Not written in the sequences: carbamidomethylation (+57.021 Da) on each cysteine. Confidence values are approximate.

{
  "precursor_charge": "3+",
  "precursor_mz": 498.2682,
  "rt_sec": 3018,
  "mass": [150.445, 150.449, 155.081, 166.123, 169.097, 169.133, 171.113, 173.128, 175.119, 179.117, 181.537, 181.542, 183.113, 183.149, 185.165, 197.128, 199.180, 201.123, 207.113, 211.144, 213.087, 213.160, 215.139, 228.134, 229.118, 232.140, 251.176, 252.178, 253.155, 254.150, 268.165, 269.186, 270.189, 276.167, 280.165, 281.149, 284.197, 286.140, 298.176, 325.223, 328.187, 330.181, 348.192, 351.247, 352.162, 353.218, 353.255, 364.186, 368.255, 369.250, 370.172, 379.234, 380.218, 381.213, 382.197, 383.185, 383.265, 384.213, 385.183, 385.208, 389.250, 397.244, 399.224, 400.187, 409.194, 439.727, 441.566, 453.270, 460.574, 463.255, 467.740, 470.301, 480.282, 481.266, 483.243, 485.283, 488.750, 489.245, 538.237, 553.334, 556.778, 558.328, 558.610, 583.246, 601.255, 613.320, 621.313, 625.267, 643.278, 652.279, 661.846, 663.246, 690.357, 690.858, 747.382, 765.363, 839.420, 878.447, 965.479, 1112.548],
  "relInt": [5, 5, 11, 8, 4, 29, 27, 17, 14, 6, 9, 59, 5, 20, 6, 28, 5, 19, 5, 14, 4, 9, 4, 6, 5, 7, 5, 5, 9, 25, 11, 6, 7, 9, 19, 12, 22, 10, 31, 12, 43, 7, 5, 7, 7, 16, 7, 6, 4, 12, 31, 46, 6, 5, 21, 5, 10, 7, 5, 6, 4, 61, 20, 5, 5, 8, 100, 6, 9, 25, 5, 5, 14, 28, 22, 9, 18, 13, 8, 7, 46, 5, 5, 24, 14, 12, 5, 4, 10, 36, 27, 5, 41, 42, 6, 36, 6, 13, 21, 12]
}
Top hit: LGPLFSLLNEN[Ammonia-loss]HR, 0.65; else LGPLFSLLN[Ammonia-loss]ENHR, 0.10
Observed mass: 1491.783 Da
Fragment ions (top candidate): b2 (171.113); y1 (175.119); b3 (268.165); int(LFS-18) (330.181); int(LFS) (348.192); y6^2 (383.185); y3 (409.194); y7^2 (439.727); y11^3 (441.566); y12^3 (460.574); y8^2 (483.243); y4 (538.237); y9^2 (556.778); int(PLFSL) (558.328); y10^2 (613.320); y5 (652.279); y11^2 (661.846); y12^2 (690.357); y12^2 M+1 (690.858); y6 (765.363); y7 (878.447); y8 (965.479); y9 (1112.548)

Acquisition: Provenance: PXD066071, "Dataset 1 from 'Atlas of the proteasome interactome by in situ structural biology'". The sample was prepared from Homo sapiens. The proteins had been digested by trypsin. Measured on Orbitrap Eclipse.